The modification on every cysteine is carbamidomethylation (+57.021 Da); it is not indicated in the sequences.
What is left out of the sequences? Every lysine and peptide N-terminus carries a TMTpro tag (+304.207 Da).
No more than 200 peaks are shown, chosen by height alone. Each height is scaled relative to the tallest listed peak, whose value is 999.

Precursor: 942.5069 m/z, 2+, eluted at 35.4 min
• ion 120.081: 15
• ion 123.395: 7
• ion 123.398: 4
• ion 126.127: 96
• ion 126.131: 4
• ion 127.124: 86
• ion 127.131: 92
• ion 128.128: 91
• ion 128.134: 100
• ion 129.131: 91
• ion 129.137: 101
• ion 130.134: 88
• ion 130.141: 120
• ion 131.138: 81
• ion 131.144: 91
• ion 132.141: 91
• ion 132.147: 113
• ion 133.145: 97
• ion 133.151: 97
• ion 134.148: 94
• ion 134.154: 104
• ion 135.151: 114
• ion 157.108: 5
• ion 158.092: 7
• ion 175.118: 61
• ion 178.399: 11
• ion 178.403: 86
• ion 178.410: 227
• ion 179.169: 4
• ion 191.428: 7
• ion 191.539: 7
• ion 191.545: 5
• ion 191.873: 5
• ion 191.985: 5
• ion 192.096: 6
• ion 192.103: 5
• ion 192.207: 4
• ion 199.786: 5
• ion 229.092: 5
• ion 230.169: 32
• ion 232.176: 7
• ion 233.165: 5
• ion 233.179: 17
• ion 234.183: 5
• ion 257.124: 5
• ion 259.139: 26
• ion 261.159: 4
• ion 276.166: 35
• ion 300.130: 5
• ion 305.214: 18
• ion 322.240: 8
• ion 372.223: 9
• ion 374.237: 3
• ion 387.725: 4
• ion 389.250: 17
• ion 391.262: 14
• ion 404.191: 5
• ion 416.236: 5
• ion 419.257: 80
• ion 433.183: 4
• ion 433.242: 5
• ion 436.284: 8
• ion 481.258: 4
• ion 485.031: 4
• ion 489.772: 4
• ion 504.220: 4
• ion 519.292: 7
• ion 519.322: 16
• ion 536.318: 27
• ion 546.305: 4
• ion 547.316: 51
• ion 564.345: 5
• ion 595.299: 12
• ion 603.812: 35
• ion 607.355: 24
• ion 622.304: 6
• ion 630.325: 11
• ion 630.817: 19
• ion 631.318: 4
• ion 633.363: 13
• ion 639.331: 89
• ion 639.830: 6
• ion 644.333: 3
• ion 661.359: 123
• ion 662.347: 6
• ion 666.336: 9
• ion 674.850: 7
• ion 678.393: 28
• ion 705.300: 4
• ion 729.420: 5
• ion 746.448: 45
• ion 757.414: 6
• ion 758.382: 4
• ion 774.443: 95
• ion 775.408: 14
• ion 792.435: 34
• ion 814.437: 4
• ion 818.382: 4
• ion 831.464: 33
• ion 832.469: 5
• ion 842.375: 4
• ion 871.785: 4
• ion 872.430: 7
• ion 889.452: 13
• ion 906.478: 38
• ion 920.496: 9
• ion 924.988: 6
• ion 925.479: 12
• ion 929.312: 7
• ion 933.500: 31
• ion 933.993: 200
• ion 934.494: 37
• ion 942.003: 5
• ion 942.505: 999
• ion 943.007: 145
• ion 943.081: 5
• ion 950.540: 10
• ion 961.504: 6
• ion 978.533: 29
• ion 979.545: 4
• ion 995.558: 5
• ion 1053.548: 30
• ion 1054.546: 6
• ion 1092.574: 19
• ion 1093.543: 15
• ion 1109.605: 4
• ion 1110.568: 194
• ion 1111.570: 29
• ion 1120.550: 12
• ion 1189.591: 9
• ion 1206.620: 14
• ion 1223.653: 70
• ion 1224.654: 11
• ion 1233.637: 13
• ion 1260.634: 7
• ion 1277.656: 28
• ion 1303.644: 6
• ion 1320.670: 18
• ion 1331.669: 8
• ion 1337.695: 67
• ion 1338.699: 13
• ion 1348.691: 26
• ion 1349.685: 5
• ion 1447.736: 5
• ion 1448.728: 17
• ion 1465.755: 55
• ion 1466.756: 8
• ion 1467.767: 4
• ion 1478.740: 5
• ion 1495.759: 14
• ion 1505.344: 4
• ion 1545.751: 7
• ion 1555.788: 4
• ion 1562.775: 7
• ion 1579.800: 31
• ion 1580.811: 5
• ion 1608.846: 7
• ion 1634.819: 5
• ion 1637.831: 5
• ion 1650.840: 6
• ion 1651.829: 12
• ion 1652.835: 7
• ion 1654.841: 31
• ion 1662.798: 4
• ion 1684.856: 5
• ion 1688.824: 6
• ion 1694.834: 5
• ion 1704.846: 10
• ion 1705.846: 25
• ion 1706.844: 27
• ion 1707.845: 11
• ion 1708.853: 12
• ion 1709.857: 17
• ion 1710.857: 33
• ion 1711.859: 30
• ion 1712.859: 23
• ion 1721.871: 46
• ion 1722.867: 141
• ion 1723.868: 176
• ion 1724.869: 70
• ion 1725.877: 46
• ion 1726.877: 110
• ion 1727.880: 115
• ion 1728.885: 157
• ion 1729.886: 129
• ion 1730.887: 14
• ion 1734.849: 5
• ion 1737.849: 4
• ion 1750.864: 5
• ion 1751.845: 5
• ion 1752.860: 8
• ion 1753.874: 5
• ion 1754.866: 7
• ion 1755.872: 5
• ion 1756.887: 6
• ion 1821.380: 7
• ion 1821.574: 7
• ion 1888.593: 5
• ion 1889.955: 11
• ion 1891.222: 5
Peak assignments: 175.118 is y1 +R, 276.166 is y2 +T, 389.250 is y3 +I, 536.318 is y4 +F, 607.355 is y5 +A, 678.393 is y6 +A, 792.435 is y7 +N, 906.478 is y8 +N, 1053.548 is y9 +F, 1110.568 is y10 +G, 1223.653 is y11 +I, 1337.695 is y12 +N, 1465.755 is y13 +Q, 419.257 is b1 +N, 547.316 is b2 +Q, 661.359 is b3 +N, 774.443 is b4 +I, 831.464 is b5 +G, 978.533 is b6 +F, 1092.574 is b7 +N, 1206.620 is b8 +N, 1277.656 is b9 +A, 1348.691 is b10 +A, 1495.759 is b11 +F, 1608.846 is b12 +I, 157.108 is y1-H2O, 158.092 is y1-NH3, 259.139 is y2-NH3, 372.223 is y3-NH3, 519.292 is y4-NH3, 775.408 is y7-NH3, 889.452 is y8-NH3, 1093.543 is y10-NH3, 603.812 is y11-NH3^2, 1320.670 is y12-NH3, 1447.736 is y13-H2O, 1448.728 is y13-NH3, 644.333 is b3-NH3, 757.414 is b4-NH3, 814.437 is b5-NH3, 961.504 is b6-NH3, 1189.591 is b8-NH3, 1260.634 is b9-NH3, 1331.669 is b10-NH3, 1478.740 is b11-NH3, 391.262 is a1, 519.322 is a2, 633.363 is a3, 746.448 is a4, 950.540 is a6, 1467.767 is a11, 933.500 is precursor-H2O^2, 933.993 is precursor-NH3^2, 942.505 is precursor^2, 229.092 is internal NN, 233.165 is internal FI-CO, 257.124 is internal NAA, 261.159 is internal FI, 300.130 is internal NNA, 404.191 is internal NAAF, 433.183 is internal GFNN, 433.242 is internal AFIT, 120.081 is imm F, 305.214 is tag ion, 126.127 is reporter ion, 126.131 is reporter ion, 127.124 is reporter ion, 127.131 is reporter ion, 128.128 is reporter ion, 128.134 is reporter ion, 129.131 is reporter ion, 129.137 is reporter ion, 130.134 is reporter ion, 130.141 is reporter ion, 131.138 is reporter ion, 131.144 is reporter ion, 132.141 is reporter ion, 132.147 is reporter ion, 133.145 is reporter ion, 133.151 is reporter ion, 134.148 is reporter ion, 134.154 is reporter ion, 135.151 is reporter ion, 832.469 is b5+i, 934.494 is precursor-NH3^2+i, 943.007 is precursor^2+i, 1054.546 is y9+i, 1111.570 is y10+i, 1224.654 is y11+i, 1338.699 is y12+i, 1349.685 is b10+i, 1466.756 is y13+i
Top candidate: NQNIGFNNAAFITR (prob. 0.99)
Mods: only the fixed ones; Formula: C77[13C]7H131N23[15N]2O24; Precursor mass error: +1.0 ppm; Matched intensity: 69%; Cleavages seen: 13 of 13; Source protein: GDP-Man:Man(3)GlcNAc(2)-PP-Dol alpha-1,2-mannosyltransferase (ALG11, Q2TAA5); Position in protein: 212-225; Species: Homo sapiens; Residues the ladder does not order: none

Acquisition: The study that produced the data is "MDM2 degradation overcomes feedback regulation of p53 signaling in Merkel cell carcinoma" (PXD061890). The sample material stems from Homo sapiens. The study tests whether degrading MDM2 (KTX-049, KT-253) activates p53 more potently than inhibiting it (DS-3032) in Merkel cell carcinoma. In this dataset, virus-positive MCC cell lines MKL-1 and WaGa were treated in triplicate with DMSO, KTX-049 or DS-3032 for 1 or 24 h. Their proteomes were profiled by TMT multiplexing, with each run being one fraction of a cell-line plex. Protease for the digest: trypsin. Note that the data were acquired on Orbitrap Fusion Lumos with HCD fragmentation.